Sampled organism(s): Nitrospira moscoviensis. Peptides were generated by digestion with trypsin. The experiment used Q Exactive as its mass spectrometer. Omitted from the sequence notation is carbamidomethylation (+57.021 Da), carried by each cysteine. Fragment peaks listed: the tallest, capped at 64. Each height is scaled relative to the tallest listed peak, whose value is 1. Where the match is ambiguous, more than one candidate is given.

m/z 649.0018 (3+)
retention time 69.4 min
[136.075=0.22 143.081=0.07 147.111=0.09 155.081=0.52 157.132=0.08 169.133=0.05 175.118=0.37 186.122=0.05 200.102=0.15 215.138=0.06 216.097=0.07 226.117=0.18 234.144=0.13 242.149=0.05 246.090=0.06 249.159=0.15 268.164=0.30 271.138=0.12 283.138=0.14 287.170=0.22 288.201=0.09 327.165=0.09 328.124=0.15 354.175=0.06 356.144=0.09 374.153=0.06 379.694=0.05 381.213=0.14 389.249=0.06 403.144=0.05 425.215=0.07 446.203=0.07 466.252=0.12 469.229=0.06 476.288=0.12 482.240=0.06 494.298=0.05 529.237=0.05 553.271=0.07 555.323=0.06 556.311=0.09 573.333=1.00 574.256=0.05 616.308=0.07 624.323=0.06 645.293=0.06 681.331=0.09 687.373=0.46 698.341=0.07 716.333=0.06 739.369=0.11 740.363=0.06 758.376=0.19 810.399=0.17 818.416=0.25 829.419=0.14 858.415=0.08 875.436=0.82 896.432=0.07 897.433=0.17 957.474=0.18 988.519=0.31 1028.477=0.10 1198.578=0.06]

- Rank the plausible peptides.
  IYGPQGAAAQLGMNPSTLR, confident, 99%

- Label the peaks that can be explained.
  136.08 Y immonium; 143.08 AA internal; 175.12 y1; 186.12 y3-H2O++; 200.10 AQ internal; 215.14 TL internal; 226.12 PQ internal; 242.15 QL internal; 246.09 MN internal; 249.16 a2; 271.14 AAQ internal; 283.14 GPQ internal; 287.17 y5++; 288.20 y2; 354.18 PQGA internal; 389.25 y3; 425.22 PQGAA internal; 446.20 YGPQ internal; 555.32 y5-H2O; 556.31 y5-NH3; 573.33 y5; 616.31 b6; 687.37 y6; 740.36 b8-H2O; 758.38 b8; 818.42 y7; 829.42 b9; 858.42 y8-NH3; 875.44 y8; 957.47 b10; 988.52 y9
Probably mixed in: PGLMSADEIFSK, charge 2, m/z 647.82; its peaks: 147.11 y1; 155.08 b2; 234.14 y2; 268.16 b3; 381.21 y3; 494.30 y4; 896.43 y8